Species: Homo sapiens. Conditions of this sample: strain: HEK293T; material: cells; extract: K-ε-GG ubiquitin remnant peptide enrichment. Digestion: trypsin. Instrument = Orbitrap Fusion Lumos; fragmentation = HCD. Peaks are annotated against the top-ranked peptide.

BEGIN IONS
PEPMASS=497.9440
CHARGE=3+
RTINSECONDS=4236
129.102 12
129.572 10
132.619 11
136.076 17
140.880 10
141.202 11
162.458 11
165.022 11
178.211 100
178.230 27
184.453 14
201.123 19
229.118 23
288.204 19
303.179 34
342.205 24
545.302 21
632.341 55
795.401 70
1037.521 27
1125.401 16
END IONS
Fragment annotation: 795.401 = y6 | 632.341 = y5 | 303.179 = y2 | 1037.521 = y7 | 342.205 = b3 | 229.118 = b2 | 545.302 = y4 | 201.123 = a2 | 136.076 = Y immonium
Assignment: LDLLK[GG]YSLEQR 99%
Molecular formula: C66H110N18O21 | Explained intensity: 54% | Bond coverage: 7 of 10 | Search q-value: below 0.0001 | Taxon: Homo sapiens | Order not fixed by the main ion series: L1-D2, L8-E9, Q10-R11